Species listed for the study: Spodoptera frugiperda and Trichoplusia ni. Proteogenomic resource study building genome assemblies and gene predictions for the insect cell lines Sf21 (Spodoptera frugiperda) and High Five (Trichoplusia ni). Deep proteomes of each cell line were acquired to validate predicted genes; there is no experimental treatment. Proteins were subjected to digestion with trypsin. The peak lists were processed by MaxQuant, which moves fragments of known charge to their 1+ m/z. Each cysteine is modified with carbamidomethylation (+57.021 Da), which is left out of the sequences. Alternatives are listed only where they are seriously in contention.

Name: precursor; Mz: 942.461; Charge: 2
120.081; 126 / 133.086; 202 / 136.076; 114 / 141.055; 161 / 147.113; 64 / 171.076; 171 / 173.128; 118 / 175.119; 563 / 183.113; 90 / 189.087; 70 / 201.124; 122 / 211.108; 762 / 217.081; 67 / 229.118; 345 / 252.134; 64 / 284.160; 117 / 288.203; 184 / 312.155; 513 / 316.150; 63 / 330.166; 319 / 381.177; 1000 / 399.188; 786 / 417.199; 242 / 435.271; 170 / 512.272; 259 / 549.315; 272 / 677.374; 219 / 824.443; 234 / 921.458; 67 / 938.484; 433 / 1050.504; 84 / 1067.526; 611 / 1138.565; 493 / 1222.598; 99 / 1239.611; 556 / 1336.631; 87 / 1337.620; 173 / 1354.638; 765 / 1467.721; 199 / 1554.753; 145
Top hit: [Acetyl]-SVTSLDTAENFQNFIR
Est. probability: 99%
Mods: acetylation on the N-terminus
Elemental formula: C82H126N22O29
Theoretical neutral mass: 1882.9061 Da
Bond coverage: 14 of 15
Protein: Glutaredoxin-3 (LOC118269998, A0A2H1WA34)
Protein's organism: Spodoptera frugiperda
Measured neutral mass: 1882.907 Da
Order not shown by the fragments: S1-V2
Peaks accounted for:
175.12	y1
288.20	y2
435.27	y3
549.32	y4
677.37	y5
824.44	y6
938.48	y7
1067.53	y8
1138.57	y9
1239.61	y10
1354.64	y11
1467.72	y12
1554.75	y13
229.12	b2
330.17	b3
417.20	b4
921.46	y7-NH3
1050.50	y8-NH3
1336.63	y11-H2O
1337.62	y11-NH3
211.11	b2-H2O
312.16	b3-H2O
399.19	b4-H2O
512.27	b5-H2O
201.12	a2
171.08	TS-H2O internal
189.09	TS internal
217.08	DT internal
316.15	SLD internal
120.08	imm. F